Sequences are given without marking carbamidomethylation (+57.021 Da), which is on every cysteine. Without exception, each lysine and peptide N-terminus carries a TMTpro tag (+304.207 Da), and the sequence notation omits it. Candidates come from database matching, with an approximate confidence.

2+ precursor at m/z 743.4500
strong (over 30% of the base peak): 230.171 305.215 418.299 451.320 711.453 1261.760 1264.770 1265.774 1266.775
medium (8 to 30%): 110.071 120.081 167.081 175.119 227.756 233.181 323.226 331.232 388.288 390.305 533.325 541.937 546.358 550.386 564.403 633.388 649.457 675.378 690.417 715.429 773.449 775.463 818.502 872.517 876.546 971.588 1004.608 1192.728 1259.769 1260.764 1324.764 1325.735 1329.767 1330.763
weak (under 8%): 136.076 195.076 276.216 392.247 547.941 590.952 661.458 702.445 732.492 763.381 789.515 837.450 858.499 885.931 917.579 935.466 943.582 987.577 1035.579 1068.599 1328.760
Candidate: LQSGM[Oxidation]VVK
How sure: 0.99
Modifications: oxidation on M5 | Formula: C53[13C]14H118N12[15N]4O18S | Intensity explained: 47% | Backbone bonds with an ion: 7 of 7 | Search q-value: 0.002 | Order not fixed by the main ion series: none
Peak labels:
- y1, 451.320
- y2, 550.386
- y3, 649.457
- y7, 1068.599
- b1, 418.299
- b2, 546.358
- b3, 633.388
- b4, 690.417
- b5, 837.450
- b7, 1035.579
- y4-CH4SO, 732.492
- y5-CH4SO, 789.515
- y6-CH4SO, 876.546
- y7-CH4SO, 1004.608
- b5-CH4SO, 773.449
- b6-CH4SO, 872.517
- b7-CH4SO, 971.588
- a1, 390.305
- precursor-CH4SO++, 711.453
- whole tag, 305.215

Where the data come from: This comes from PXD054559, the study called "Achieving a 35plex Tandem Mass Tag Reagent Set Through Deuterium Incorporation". Biological source: Homo sapiens. The study extends TMTpro isobaric tagging to a 35-plex set by adding deuterium-containing reporter variants, normalising non-deuterated and deuterated channels as separate sub-plexes joined by a bridge channel. The approach was applied to compare protein expression between human cell lines and to a cysteine chemoproteomics experiment for compounds binding Pin1 cysteine-113. Conditions of this sample: material: cells. The digest was prepared with trypsin. Ions fragmented via HCD.